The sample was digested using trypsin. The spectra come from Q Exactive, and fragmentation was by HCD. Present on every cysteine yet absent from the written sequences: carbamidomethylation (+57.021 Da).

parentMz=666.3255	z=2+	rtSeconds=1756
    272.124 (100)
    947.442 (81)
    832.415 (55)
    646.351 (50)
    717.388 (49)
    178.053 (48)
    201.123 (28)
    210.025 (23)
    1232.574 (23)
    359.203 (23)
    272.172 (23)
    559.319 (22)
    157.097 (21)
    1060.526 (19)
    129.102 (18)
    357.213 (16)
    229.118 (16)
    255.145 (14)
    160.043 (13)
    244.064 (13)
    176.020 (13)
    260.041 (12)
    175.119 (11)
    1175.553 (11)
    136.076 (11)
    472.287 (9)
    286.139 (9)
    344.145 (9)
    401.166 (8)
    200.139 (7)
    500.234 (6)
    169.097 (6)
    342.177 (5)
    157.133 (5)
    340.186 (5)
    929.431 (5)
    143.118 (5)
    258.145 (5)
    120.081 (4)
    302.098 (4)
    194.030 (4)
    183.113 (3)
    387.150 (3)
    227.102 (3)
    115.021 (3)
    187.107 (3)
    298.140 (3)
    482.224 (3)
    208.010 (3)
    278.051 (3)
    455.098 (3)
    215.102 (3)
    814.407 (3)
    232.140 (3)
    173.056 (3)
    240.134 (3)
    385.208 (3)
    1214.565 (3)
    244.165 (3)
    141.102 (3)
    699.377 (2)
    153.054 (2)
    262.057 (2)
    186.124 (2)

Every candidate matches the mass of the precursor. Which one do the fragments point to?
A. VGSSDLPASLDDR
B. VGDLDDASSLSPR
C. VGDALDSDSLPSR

Candidate B. Count the b and y ions that match: 5 for A, 16 for B and 9 for C.

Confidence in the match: 99%
Peak identities:
y1	175.119
y2	272.172
y3	359.203
y4	472.287
y5	559.319
y6	646.351
y7	717.388
y8	832.415
y9	947.442
y10	1060.526
y11	1175.553
y12	1232.574
b2	157.097
b3	272.124
b4	385.208
b5	500.234
y2-NH3	255.145
y3-NH3	342.177
y7-H2O	699.377
y8-H2O	814.407
y9-H2O	929.431
y12-H2O	1214.565
b5-H2O	482.224
a2	129.102
a4	357.213
internal GD	173.056
internal SL-H2O	183.113
internal SL	201.123
internal DL	229.118
internal GDL	286.139
internal DDA	302.098
internal DLD	344.145
internal GDLD	401.166